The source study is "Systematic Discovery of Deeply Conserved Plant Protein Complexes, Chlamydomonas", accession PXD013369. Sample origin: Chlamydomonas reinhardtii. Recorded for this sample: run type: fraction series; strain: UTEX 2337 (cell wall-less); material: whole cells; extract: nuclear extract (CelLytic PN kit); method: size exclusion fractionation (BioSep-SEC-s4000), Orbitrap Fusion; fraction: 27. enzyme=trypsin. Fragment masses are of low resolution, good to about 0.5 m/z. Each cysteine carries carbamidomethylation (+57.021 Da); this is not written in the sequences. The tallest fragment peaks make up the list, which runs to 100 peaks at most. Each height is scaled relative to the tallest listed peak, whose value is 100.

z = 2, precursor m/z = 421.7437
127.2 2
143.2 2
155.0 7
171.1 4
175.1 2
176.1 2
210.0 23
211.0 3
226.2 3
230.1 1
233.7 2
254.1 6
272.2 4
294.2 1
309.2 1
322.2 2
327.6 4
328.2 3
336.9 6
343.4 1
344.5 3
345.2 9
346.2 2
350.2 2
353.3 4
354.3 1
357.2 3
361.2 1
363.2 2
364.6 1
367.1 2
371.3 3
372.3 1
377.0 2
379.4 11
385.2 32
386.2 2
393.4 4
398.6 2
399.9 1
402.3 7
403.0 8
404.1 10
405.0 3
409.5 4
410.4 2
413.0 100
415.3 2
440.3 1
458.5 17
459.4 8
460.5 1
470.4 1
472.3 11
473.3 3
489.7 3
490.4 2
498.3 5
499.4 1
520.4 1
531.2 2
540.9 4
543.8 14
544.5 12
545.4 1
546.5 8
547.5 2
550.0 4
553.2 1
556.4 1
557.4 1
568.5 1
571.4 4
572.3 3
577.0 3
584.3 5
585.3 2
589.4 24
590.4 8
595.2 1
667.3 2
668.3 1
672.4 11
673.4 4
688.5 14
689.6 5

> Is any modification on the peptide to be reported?
No reportable modification.

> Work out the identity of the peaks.
y3 +PTK = 345.2, y4 +L = 458.5, y5 +M = 589.4, y6 +V = 688.5, b2 +GP = 155.0, b3 +V = 254.1, b4 +M = 385.2, b5 +L = 498.3, y3-NH3 = 328.2, y5-H2O = 571.4, a2 = 127.2, a3 = 226.2, a4 = 357.2, parent-H2O 2+ = 413.0, b4 isotope = 386.2, b5 isotope = 499.4, y5 isotope = 590.4, y6 isotope = 689.6

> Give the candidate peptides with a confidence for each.
- GPVMLPTK	0.99

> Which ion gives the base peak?
m/z 413.0 is parent-H2O 2+: the whole peptide after loss of water.

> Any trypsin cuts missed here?
Zero missed sites.

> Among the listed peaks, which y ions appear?
y3, y4, y5 and y6.